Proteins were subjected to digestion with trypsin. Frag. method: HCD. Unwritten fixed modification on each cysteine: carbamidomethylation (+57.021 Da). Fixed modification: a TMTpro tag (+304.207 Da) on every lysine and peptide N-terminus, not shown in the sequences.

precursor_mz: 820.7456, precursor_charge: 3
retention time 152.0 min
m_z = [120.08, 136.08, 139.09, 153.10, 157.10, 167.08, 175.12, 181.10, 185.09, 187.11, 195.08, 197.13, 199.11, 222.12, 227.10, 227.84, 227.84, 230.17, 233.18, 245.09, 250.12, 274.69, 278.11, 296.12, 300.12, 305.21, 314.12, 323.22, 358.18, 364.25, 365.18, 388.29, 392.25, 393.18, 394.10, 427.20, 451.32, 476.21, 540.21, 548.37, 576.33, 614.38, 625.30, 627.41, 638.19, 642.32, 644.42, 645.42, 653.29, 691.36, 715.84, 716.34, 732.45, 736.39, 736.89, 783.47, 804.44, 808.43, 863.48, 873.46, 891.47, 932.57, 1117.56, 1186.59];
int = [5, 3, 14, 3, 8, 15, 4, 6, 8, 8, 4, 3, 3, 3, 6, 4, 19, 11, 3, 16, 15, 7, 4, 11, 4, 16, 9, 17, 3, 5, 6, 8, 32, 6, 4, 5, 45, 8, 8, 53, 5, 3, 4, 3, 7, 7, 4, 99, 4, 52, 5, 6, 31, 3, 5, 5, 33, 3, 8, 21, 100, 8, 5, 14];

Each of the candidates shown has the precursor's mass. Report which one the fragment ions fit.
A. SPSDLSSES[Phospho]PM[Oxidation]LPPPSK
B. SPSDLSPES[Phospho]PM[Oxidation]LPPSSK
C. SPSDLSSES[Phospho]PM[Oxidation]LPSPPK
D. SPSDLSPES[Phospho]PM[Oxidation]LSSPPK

The answer is SPSDLSPES[Phospho]PM[Oxidation]LSSPPK, option D. Count of matched b and y ions: 7 for A, 8 for B, 11 for C and 13 for D.

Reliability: 0.99
Fragment assignments: {"b6": 891.47, "y3": 645.42, "y2": 548.37, "b4": 691.36, "y1": 451.32, "b5": 804.44, "b1": 392.25, "y4": 732.45, "b6-H2O": 873.46, "y3++": 323.22, "intact tag": 305.21, "internal PM[Oxidation]": 245.09, "internal PS-H2O": 167.08, "b9-H3PO4": 1186.59, "y6": 932.57, "internal PS": 185.09, "a6": 863.48, "internal PS-CO": 157.10, "y2++": 274.69, "internal PES[Phospho]PM[Oxidation]": 638.19, "internal PE": 227.10, "a1": 364.25, "b3": 576.33, "b8": 1117.56, "y11-H3PO4++ isotope": 736.89, "internal PES[Phospho]": 394.10, "internal PSD": 300.12, "internal PM[Oxidation]L": 358.18, "y3-H2O": 627.41, "internal PE-CO": 199.11, "y11-H3PO4++": 736.39}